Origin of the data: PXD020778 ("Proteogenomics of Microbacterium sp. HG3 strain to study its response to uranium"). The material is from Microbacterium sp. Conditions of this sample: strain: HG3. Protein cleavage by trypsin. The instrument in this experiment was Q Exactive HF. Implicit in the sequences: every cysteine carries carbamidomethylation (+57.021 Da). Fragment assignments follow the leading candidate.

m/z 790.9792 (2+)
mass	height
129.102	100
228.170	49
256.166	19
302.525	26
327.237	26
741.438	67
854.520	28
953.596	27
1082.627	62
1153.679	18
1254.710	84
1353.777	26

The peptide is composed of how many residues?
Length: 15 residues.

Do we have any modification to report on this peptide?
No modifications to list.

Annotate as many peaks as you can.
- y1-H2O, 129.10
- b2, 228.17
- b3, 327.24
- y7, 741.44
- y8, 854.52
- y9, 953.60
- y10, 1082.63
- y11, 1153.68
- y12, 1254.71
- y13, 1353.78

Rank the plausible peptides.
VKVTAEVIGNLRGPK [99%]

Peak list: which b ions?
b2 and b3.

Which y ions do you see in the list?
y7, y8, y9, y10, y11, y12 and y13.